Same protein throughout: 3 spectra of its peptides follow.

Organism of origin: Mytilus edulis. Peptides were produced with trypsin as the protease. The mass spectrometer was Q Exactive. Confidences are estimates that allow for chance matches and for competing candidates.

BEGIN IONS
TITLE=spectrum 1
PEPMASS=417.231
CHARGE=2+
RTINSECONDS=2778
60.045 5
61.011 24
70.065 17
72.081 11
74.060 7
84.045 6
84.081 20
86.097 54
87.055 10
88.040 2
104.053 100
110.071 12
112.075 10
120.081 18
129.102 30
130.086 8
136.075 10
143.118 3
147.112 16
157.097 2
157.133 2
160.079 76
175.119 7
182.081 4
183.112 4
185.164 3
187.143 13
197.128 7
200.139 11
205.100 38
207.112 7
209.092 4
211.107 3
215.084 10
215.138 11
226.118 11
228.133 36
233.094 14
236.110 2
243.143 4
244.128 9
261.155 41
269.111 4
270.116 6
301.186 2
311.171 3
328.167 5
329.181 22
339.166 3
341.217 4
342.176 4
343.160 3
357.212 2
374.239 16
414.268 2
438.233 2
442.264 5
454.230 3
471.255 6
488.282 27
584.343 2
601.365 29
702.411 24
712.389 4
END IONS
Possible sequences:
1. MTLNINK [99%]
Marked peaks:
Imm-T	74.06
Imm-K-NH3	84.08
Imm-L/I	86.10
Imm-N	87.06
Imm-M	104.05
y1-H2O	129.10
y1-NH3	130.09
y1	147.11
internal-TL-CO	187.14
internal-TL-H2O	197.13
internal-LN-CO	200.14
a2	205.10
b2-H2O	215.08
internal-TL	215.14
internal-LN	228.13
b2	233.09
y2-H2O	243.14
y2-NH3	244.13
y2	261.16
y5++	301.19
internal-TLN-H2O	311.17
b3-H2O	328.17
internal-TLN	329.18
internal-LNI	341.22
internal-NIN	342.18
y3-NH3	357.21
y3	374.24
internal-TLNI	442.26
y4-NH3	471.26
y4	488.28
y5-NH3	584.34
y5	601.37
y6	702.41

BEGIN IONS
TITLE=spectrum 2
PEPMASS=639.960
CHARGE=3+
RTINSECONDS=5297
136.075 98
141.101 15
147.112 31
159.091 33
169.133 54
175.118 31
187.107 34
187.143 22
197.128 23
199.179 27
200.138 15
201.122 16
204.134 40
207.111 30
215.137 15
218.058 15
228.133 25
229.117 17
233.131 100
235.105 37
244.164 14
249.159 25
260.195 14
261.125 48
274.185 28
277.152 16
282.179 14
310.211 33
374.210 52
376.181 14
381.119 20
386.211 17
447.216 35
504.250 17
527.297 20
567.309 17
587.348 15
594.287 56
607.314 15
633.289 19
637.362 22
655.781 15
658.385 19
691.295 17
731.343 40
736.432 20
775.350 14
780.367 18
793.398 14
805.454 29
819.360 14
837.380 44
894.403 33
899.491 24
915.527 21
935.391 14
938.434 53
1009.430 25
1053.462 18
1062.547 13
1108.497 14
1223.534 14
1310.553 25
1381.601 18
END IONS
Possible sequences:
1. M[Oxidation]LIYASDVDYHFAGDGK [99%]
Marked peaks:
Imm-Y	136.08
y1	147.11
y2-NH3	187.11
b2-CH4SO	197.13
y2	204.13
internal-YA-CO	207.11
a2	233.13
internal-YA	235.11
internal-IY-CO	249.16
b2	261.13
internal-IY	277.15
b3-CH4SO	310.21
b3	374.21
y4	376.18
y5	447.22
y6	594.29
y12++	655.78
y13++	691.30
y7	731.34
y8	894.40
y9	1009.43
y10	1108.50
y11	1223.53
y12	1310.55
y13	1381.60

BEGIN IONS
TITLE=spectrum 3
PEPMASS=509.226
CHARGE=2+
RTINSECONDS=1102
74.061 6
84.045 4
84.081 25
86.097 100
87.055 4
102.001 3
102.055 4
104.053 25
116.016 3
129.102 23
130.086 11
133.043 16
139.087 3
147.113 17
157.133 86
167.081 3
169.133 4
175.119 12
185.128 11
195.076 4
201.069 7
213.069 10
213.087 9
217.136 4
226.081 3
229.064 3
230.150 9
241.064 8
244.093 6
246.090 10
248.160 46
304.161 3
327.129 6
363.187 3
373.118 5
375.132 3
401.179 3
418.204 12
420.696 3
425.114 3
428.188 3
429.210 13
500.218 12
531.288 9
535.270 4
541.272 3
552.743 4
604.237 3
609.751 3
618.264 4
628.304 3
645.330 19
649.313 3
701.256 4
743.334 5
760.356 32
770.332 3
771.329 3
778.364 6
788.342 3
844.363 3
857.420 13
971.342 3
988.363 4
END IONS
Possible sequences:
1. C[Carbamidomethyl]PDNINER [99%]
Marked peaks:
Imm-E-H2O	84.05
Imm-L/I	86.10
Imm-N	87.06
Imm-E	102.06
a1	133.04
y1	175.12
y2	304.16
internal-PDN	327.13
b3	373.12
y3-NH3	401.18
y3	418.20
y7-NH3++	420.70
y7++	429.21
parent-H2O++	500.22
y4	531.29
y5-NH3	628.30
y5	645.33
y6-NH3	743.33
y6	760.36

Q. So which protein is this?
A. Integrin beta (MEDL_52080, A0A8S3UF43).

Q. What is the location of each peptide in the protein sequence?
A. MLIYASDVDYHFAGDGK (1-17), MTLNINK (162-168), CPDNINER (169-176).

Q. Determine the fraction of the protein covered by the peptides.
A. covered=32; length=543 residues; coverage=6%